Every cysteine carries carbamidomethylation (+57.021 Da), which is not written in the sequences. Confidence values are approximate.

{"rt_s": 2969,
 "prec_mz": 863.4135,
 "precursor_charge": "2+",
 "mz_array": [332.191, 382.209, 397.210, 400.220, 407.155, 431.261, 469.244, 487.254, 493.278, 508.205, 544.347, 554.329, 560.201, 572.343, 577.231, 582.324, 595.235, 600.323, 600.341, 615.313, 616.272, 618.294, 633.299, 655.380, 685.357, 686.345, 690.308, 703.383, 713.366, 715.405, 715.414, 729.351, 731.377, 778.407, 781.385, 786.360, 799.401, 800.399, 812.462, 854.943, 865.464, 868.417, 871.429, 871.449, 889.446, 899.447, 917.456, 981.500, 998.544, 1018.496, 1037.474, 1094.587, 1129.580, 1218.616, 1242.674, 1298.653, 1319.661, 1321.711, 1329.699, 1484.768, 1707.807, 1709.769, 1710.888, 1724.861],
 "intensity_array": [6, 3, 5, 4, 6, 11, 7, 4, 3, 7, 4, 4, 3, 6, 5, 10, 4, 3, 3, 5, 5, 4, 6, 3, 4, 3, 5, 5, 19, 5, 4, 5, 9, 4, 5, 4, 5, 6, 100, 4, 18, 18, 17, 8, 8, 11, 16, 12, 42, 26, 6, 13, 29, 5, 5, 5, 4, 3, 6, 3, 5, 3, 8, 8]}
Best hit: YDQTSIFANAFASYK
Probability: 99%
Mods: none
Calculated mass: 1724.8046 Da
Explained intensity: 16%
Cleavages seen: 9 of 14
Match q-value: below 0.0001
Neutral mass: 1724.812 Da
Ion assignments:
y3: 397.210
y5: 615.313
y6: 686.345
y7: 800.399
y8: 871.429
y9: 1018.496
y11: 1218.616
y12: 1319.661
b3: 407.155
b4: 508.205
b5: 595.235
b6-H2O: 690.308
Probable co-eluting peptide: NQYNILLSYTNDIR/2 at m/z 863.94, with b5 633.299, y6 781.385, y7 868.417, y8 981.500, y9 1094.587, y11 1321.711, y12 1484.768

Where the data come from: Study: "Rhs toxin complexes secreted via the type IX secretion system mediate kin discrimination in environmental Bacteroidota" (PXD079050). The origin of the sample is Chryseobacterium nematophagum. Sample details: material: culture supernatant (secreted proteins); time: overnight culture; extract: TCA precipitation. The proteins were cleaved with trypsin. Mass spectrometer: timsTOF HT.